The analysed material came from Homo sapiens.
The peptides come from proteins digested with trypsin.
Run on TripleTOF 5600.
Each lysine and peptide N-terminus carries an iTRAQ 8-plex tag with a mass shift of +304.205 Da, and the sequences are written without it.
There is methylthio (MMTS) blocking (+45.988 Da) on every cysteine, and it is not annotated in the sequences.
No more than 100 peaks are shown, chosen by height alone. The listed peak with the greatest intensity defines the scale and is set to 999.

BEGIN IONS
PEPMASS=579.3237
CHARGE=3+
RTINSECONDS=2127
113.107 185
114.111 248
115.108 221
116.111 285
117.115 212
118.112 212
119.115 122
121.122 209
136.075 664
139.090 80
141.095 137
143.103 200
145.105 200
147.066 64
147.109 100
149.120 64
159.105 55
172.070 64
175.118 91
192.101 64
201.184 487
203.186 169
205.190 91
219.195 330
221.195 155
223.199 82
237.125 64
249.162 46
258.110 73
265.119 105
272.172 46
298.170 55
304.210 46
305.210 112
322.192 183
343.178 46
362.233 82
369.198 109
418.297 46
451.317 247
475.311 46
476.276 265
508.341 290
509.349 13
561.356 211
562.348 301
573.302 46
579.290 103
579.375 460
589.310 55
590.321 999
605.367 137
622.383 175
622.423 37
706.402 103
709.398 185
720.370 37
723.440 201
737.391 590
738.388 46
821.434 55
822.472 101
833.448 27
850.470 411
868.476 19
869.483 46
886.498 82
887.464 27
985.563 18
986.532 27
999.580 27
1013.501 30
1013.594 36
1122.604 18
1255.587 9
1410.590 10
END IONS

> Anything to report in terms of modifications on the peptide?
No, there is none to report.

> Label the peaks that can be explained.
451.317 [y1], 508.341 [y2], 622.383 [y3], 723.440 [y4], 886.498 [y5], 999.580 [y6], 362.233 [b1], 476.276 [b2], 590.321 [b3], 737.391 [b4], 850.470 [b5], 605.367 [y3-NH3], 706.402 [y4-NH3], 868.476 [y5-H2O], 869.483 [y5-NH3], 573.302 [b3-NH3], 720.370 [b4-NH3], 833.448 [b5-NH3], 709.398 [a4], 237.125 [internal YT-CO], 265.119 [internal YT], 136.075 [Imm-Y], 113.107 [reporter], 114.111 [reporter], 115.108 [reporter], 116.111 [reporter], 117.115 [reporter], 118.112 [reporter], 119.115 [reporter], 121.122 [reporter], 509.349 [y2 iso1], 738.388 [b4 iso1]

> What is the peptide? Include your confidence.
GNNFLYTNGK
Match confidence: firm
Could also be: none in contention

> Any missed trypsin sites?
None were missed.

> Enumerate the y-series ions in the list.
y1, y2, y3, y4, y5 and y6.

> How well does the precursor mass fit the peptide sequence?
The error is -1.2 ppm, given a calculated m/z of 579.3244.